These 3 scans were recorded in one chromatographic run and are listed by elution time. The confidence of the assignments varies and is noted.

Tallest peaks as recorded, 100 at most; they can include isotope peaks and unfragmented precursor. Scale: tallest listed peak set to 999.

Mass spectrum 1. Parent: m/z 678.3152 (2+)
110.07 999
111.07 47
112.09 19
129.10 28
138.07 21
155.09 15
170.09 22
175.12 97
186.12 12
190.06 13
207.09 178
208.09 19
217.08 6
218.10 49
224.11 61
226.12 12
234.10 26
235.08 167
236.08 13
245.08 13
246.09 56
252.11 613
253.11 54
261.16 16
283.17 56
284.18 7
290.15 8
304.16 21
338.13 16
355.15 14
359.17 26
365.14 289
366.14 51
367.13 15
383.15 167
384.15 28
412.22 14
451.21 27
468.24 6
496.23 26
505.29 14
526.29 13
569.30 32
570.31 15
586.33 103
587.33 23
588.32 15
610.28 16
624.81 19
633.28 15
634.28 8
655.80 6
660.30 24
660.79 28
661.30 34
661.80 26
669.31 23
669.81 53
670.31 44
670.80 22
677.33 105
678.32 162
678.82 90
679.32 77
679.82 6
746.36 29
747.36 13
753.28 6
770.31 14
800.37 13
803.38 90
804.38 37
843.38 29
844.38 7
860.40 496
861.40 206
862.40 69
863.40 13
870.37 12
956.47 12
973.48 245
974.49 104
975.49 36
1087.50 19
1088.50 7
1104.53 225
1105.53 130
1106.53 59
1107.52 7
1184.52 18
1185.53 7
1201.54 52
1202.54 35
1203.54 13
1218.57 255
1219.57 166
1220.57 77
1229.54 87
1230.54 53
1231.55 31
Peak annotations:
* 110.07 = immonium H
* 111.07 = immonium H iso1
* 112.09 = immonium R-NH3
* 175.12 = y1
* 218.10 = internal-NM-CO
* 224.11 = a2
* 234.10 = b2-H2O
* 235.08 = b2-NH3
* 236.08 = b2-NH3 iso1
* 246.09 = internal-NM
* 252.11 = b2
* 253.11 = b2 iso1
* 283.17 = internal-PK(cam)
* 284.18 = internal-PK(cam) iso1
* 304.16 = y2
* 355.15 = a3
* 359.17 = internal-NML
* 365.14 = b3-H2O
* 366.14 = b3-H2O iso1
* 383.15 = b3
* 384.15 = b3 iso1
* 412.22 = internal-PK(cam)E
* 468.24 = a4
* 496.23 = b4
* 569.30 = y4-NH3
* 570.31 = y4-NH3 iso1
* 586.33 = y4
* 587.33 = y4 iso1
* 610.28 = b6
* 669.31 = precursor-H2O 2+
* 669.81 = precursor-NH3 2+
* 670.31 = precursor-NH3 2+ iso1
* 670.80 = precursor-NH3 2+ iso2
* 678.32 = precursor 2+
* 678.82 = precursor 2+ iso1
* 679.32 = precursor 2+ iso2
* 679.82 = precursor 2+ iso3
* 746.36 = y5
* 747.36 = y5 iso1
* 753.28 = b7-NH3
* 770.31 = b7
* 803.38 = y6
* 804.38 = y6 iso1
* 843.38 = y7-NH3
* 844.38 = y7-NH3 iso1
* 860.40 = y7
* 861.40 = y7 iso1
* 862.40 = y7 iso2
* 863.40 = y7 iso3
* 973.48 = y8
* 974.49 = y8 iso1
* 975.49 = y8 iso2
* 1087.50 = y9-NH3
* 1088.50 = y9-NH3 iso1
* 1104.53 = y9
* 1105.53 = y9 iso1
* 1106.53 = y9 iso2
* 1201.54 = y10-NH3
* 1202.54 = y10-NH3 iso1
* 1203.54 = y10-NH3 iso2
* 1218.57 = y10
* 1219.57 = y10 iso1
* 1220.57 = y10 iso2
Proposed peptide: HNMLGGC(cam)PK(cam)ER (confidence 70%)

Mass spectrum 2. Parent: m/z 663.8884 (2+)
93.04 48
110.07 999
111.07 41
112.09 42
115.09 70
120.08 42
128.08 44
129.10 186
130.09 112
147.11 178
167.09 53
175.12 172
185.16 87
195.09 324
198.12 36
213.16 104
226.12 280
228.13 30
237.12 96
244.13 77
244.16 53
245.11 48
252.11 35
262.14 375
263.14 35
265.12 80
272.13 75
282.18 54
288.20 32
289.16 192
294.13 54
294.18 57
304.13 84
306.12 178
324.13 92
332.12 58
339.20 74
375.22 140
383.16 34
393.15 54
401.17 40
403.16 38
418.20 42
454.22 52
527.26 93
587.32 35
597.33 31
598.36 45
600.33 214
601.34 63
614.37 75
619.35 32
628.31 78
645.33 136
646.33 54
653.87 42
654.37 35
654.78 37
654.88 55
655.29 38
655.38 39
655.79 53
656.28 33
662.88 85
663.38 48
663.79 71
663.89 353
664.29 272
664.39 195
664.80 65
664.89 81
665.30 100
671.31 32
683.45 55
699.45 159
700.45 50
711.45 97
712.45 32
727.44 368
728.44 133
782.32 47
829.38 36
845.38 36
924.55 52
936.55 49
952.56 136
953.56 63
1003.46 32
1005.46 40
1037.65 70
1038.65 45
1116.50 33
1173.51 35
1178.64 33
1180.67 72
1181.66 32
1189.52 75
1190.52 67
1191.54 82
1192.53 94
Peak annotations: -
Proposed peptide: not identified

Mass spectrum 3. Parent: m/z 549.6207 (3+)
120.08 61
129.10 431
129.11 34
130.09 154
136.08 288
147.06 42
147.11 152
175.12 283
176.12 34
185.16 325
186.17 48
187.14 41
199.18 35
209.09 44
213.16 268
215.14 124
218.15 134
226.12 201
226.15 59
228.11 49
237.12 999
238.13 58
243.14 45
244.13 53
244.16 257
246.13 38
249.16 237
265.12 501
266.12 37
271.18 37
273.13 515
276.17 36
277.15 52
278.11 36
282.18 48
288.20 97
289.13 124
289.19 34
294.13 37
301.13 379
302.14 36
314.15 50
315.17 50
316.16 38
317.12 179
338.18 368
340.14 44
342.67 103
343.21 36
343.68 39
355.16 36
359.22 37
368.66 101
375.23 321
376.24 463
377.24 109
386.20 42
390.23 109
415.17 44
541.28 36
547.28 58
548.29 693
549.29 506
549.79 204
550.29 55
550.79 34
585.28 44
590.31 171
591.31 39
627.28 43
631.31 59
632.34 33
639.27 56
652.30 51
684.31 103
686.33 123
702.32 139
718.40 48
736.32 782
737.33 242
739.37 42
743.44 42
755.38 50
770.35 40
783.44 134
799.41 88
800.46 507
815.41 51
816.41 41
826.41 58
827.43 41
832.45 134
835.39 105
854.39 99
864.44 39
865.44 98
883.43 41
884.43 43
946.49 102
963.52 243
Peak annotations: -
Proposed peptide: unassigned

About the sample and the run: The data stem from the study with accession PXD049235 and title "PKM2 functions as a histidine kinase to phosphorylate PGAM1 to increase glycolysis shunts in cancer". Taxonomy: Homo sapiens. PGAM1 immunoprecipitated from A549 cells, SDS-PAGE, in-gel reduction, alkylation and trypsin/chymotrypsin digestion; nano-LC C18 (Easy-nLC 1200) on Q Exactive, positive mode, data-dependent HCD, m/z 300-1800. Experimental condition: strain: A549; material: cells; extract: PGAM1 immunoprecipitate, in-gel digest. Cleavage enzyme: trypsin. Mass spectrometer Q Exactive HF, fragmentation HCD.